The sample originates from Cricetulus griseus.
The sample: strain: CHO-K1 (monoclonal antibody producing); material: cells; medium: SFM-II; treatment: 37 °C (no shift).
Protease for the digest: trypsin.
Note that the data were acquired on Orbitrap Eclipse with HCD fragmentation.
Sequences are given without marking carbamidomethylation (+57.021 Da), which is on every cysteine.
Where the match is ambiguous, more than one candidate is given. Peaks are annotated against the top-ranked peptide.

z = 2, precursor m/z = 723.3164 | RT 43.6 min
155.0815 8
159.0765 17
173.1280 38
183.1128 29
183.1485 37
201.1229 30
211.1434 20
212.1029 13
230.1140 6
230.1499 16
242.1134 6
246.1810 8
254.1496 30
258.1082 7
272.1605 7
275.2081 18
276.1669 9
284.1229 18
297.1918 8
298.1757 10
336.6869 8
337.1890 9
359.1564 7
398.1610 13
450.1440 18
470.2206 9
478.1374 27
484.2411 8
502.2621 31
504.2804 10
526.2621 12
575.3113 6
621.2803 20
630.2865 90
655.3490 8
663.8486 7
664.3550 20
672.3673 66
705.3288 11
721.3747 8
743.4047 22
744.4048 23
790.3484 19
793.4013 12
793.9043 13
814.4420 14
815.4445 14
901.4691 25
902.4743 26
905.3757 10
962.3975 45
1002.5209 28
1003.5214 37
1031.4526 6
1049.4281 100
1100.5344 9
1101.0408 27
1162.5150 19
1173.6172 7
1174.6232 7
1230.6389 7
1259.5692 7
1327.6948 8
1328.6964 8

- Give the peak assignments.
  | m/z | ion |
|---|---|
| 276.1669 | y2 +TR |
| 502.2621 | y4 +PE |
| 790.3484 | y6 +CQ |
| 905.3757 | y7 +D |
| 962.3975 | y8 +G |
| 1049.4281 | y9 +S |
| 1162.5150 | y10 +L |
| 1259.5692 | y11 +P |
| 630.2865 | y11++ |
| 284.1229 | b3 +ADP |
| 484.2411 | b5 +LS |
| 621.2803 | y11-H2O++ |
| 159.0765 | a2 |
| 298.1757 | int. PLS |
| 470.2206 | int. PLSGD |

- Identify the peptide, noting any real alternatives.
  ADPLSGDCQPETR
Posterior probability: 0.99